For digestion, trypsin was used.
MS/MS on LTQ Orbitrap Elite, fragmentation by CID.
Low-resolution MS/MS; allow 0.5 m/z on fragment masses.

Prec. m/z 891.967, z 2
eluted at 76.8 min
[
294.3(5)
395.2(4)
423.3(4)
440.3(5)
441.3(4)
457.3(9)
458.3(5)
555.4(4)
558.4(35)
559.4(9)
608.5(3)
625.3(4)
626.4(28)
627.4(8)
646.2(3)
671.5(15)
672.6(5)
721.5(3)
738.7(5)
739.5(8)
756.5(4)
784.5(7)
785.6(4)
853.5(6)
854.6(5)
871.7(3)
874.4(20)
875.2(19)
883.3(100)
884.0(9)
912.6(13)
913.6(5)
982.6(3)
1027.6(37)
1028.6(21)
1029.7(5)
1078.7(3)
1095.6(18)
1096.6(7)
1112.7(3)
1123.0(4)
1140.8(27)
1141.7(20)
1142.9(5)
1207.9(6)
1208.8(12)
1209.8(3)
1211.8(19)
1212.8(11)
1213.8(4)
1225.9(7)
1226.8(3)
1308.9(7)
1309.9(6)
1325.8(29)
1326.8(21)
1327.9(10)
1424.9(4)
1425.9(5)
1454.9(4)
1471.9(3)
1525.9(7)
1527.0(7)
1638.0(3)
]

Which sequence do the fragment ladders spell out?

Neutral mass 1781.919 Da (precursor m/z 891.967, 2+).

y series (read from the C-terminus; start 19.018, water plus a proton):
y2 294.3: +275.3 = a gap (could be F + K/Q, or K/Q + M(+15.99), in either order)
y3 457.3: +163.0 = Y
y4 558.4: +101.1 = T
y5 671.5: +113.1 = L/I
y6 784.5: +113.0 = L/I
y7 912.6: +128.1 = K/Q
y8 1027.6: +115.0 = D
y9 1140.8: +113.2 = L/I
y10 1211.8: +71.0 = A
y11 1325.8: +114.0 = N
y12 1424.9: +99.1 = V
y13 1525.9: +101.0 = T
Spacing between the final y ion and MH+: 257.0 = a gap (could be A + W, or E + K/Q, or R + T, in either order)

b ladder, starting at 1.007 for a proton, read from the N-terminus:
b 458.3: +457.3 = a gap that this step does not resolve
b 756.5: +298.2 = a gap that this step does not resolve
b 1112.7: +356.2 = a gap that this step does not resolve
b 1326.8: +214.1 = a gap (could be D + V, or L/I + T, in either order)
Step from the final b ion to the whole peptide (MH+ - H2O): 438.1 = a gap that this step does not resolve

These steps get as far as <gap 257.0>TVNALD(K/Q)LLTY<gap 275.3>, leaving the gaps open. L stands for leucine or isoleucine, which have the same mass.

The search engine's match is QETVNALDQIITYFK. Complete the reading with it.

QE accounts for the 257.0 gap (calc. 257.101).
FK accounts for the 275.3 gap (calc. 275.163).
The peptide's calculated mass is 1781.920 Da.

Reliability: 99%
Peaks accounted for: 294.3 = y2; 457.3 = y3; 558.4 = y4; 671.5 = y5; 784.5 = y6; 912.6 = y7; 1027.6 = y8; 1140.8 = y9; 1211.8 = y10; 1325.8 = y11; 1424.9 = y12; 1525.9 = y13; 458.3 = b4; 756.5 = b7; 1112.7 = b10; 1326.8 = b12; 555.4 = b5-NH3; 625.3 = b6-H2O; 626.4 = b6-NH3; 739.5 = b7-NH3; 853.5 = b8-H2O; 982.6 = b9-NH3; 1095.6 = b10-NH3; 1208.8 = b11-NH3; 1471.9 = b13-H2O; 883.3 = prec-H2O^2; 559.4 = y4 M+1; 627.4 = b6-NH3 M+1; 672.6 = y5 M+1; 785.6 = y6 M+1; 913.6 = y7 M+1; 1028.6 = y8 M+1; 1096.6 = b10-NH3 M+1; 1141.7 = y9 M+1; 1209.8 = b11-NH3 M+1; 1212.8 = y10 M+1; 1327.9 = b12 M+1; 1425.9 = y12 M+1; 1527.0 = y13 M+1